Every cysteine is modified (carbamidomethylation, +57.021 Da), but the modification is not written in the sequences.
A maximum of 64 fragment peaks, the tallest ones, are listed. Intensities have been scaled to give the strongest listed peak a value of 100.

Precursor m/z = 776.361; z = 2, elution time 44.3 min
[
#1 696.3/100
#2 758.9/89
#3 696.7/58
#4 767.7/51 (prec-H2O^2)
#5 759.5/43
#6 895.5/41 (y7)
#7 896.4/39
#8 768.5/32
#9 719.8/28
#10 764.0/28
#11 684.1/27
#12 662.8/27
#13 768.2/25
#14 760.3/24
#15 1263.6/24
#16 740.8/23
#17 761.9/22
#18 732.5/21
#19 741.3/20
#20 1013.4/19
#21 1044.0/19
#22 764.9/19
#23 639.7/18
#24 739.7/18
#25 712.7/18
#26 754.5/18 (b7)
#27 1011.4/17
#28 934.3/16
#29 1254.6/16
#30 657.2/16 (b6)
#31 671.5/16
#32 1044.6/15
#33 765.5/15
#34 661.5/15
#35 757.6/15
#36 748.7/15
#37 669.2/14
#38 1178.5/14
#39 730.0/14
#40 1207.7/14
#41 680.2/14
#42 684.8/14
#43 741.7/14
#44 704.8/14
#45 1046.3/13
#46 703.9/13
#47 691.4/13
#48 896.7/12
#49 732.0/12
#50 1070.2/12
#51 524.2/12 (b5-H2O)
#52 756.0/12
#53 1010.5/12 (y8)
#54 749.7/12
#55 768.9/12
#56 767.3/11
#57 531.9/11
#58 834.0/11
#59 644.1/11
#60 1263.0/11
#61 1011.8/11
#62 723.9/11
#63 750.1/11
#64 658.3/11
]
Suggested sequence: GQIDQDPSFELM(ox)R
Certainty: probable
PTMs: oxidation on M12
Calculated mass: 1550.7035 Da
Intensity explained: 11%
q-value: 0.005
Neutral mass: 1550.707 Da
Stretches of unproven order: G1-Q5, S8-R13

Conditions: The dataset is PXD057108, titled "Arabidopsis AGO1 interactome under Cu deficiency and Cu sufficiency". Sample from Arabidopsis thaliana. Sample details: strain: Col-0; material: seedlings; time: 12 days growth; extract: Strep-Tactin affinity purification of TST-AGO1 complexes. The protease used was trypsin. MS instrument: Orbitrap Fusion | fragmentation: CID. Fragments were measured at unit resolution, so match them within 0.5 m/z.